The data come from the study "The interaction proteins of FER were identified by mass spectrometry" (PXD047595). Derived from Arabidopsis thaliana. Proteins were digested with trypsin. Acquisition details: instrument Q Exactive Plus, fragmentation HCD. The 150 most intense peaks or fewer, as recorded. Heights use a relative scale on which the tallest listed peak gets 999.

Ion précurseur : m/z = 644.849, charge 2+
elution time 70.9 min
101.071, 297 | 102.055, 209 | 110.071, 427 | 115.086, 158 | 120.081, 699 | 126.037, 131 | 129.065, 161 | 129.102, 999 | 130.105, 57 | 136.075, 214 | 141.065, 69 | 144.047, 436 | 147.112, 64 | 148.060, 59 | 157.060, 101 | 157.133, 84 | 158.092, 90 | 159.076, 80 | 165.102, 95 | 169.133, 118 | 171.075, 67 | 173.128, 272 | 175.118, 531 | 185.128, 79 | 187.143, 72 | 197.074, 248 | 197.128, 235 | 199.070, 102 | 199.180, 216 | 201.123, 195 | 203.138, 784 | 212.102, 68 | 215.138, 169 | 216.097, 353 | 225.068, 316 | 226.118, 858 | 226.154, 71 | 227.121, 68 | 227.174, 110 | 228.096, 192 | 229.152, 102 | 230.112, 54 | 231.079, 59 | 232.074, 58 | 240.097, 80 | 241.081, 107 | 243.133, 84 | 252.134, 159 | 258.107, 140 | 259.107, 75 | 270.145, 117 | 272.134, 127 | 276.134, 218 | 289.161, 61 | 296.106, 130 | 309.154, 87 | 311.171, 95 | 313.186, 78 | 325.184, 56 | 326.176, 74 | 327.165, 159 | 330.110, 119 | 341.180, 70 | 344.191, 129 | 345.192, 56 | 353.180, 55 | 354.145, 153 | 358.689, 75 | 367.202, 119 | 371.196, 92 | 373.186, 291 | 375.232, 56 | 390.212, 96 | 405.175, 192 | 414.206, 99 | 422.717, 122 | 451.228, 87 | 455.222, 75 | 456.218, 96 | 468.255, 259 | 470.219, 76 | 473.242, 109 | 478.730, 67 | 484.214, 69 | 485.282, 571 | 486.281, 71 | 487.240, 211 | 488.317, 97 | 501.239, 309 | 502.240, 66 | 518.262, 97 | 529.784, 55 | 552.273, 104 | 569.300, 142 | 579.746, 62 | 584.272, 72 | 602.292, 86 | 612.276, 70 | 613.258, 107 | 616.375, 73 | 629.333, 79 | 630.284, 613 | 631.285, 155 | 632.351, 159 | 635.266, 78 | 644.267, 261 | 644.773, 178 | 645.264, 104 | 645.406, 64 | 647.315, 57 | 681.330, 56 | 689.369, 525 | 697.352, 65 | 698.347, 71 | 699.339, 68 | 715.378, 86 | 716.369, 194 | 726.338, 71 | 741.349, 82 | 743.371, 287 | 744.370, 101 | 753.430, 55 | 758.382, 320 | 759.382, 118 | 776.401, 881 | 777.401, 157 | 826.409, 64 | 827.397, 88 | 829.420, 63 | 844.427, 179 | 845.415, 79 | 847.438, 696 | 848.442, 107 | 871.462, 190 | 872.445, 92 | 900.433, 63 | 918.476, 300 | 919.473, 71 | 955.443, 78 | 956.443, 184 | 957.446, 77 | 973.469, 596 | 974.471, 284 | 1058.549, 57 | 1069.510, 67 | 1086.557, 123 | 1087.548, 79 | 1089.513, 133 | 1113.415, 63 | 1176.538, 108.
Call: TNKPQFQEIIA, 99%
Formula: C58H93N15O18
Monoisotopic mass: 1287.6823 Da
From protein: ATP synthase subunit alpha, chloroplastic (atpA, P56757)
Taxon: Arabidopsis thaliana
Termini: one end was not made by the enzyme
Labelled peaks:
mz,ion
101.071,Imm-Q
102.055,Imm-E
120.081,Imm-F
185.128,y2-H2O
199.070,b2-NH3
203.138,y2
216.097,b2
327.165,b3-NH3
344.191,b3
345.192,b3 M+1
358.689,b6++
373.186,PQF internal
405.175,FQE internal
414.206,b7-NH3++
422.717,b7++
468.255,NKPQ internal
478.730,b8-NH3++
487.240,b8++
518.262,FQEI internal
552.273,b5-NH3
569.300,b5
630.284,PQFQE internal
631.285,PQFQE internal M+1
699.339,b6-NH3
716.369,b6
743.371,PQFQEI internal
744.370,PQFQEI internal M+1
826.409,b7-H2O
827.397,b7-NH3
844.427,b7
956.443,b8-NH3
957.446,b8-NH3 M+1
973.469,b8
974.471,b8 M+1
1086.557,b9